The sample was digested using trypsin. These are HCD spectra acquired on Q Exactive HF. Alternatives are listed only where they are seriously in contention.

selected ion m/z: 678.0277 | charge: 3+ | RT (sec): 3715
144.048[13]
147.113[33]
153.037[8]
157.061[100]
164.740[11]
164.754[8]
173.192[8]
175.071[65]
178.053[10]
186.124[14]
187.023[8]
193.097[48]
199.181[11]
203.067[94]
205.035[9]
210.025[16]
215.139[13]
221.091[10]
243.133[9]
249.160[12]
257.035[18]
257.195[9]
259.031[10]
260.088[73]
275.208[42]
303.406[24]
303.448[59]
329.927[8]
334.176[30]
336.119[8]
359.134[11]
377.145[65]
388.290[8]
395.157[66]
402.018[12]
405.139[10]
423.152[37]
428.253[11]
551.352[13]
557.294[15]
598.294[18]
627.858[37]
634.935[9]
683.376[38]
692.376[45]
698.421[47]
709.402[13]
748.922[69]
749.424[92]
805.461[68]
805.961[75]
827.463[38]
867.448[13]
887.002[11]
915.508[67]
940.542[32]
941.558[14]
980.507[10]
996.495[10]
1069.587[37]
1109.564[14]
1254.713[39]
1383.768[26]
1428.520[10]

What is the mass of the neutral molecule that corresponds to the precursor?
Computed: 2031.061 Da. Method: (m/z − 1.00728) × 3.

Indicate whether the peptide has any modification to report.
Nope.

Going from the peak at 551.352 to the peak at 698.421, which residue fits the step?
The residue mass of phenylalanine (F) is 147.068, which matches the gap of 147.069.

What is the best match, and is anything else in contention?
SDGYILEGKELEFYLKK (confidence 0.99)

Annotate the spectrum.
147.113 (y(1)), 175.071 (a(2)), 186.124 (internal GK), 193.097 (internal GY-CO), 203.067 (b(2)), 215.139 (internal LE-CO), 221.091 (internal GY), 243.133 (internal LE), 260.088 (b(3)), 275.208 (y(2)), 334.176 (internal GYI), 336.119 (internal DGY), 388.290 (y(3)), 395.157 (a(4)), 405.139 (b(4)-H2O), 423.152 (b(4)), 428.253 (internal LEGK), 551.352 (y(4)), 627.858 (y(10)++), 683.376 (y(11)-H2O++), 692.376 (y(11)++), 698.421 (y(5)), 748.922 (y(12)++), 749.424 (y(12)++ isotope), 805.461 (y(13)++), 805.961 (y(13)++ isotope), 827.463 (y(6)), 887.002 (y(14)++), 915.508 (y(15)++), 940.542 (y(7)), 1069.587 (y(8)), 1254.713 (y(10)), 1383.768 (y(11))

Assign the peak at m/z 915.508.
Ion: y(15)++. m/z: 915.508. Corresponds to the last 15 residues (GYILEGKELEFYLKK), charge 2+.

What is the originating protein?
40S ribosomal protein S8 (Dvir\GJ10625, B4M5R4), residues 187 to 203.

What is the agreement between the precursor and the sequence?
Against the calculated m/z of 678.0261, the error is +2.4 ppm.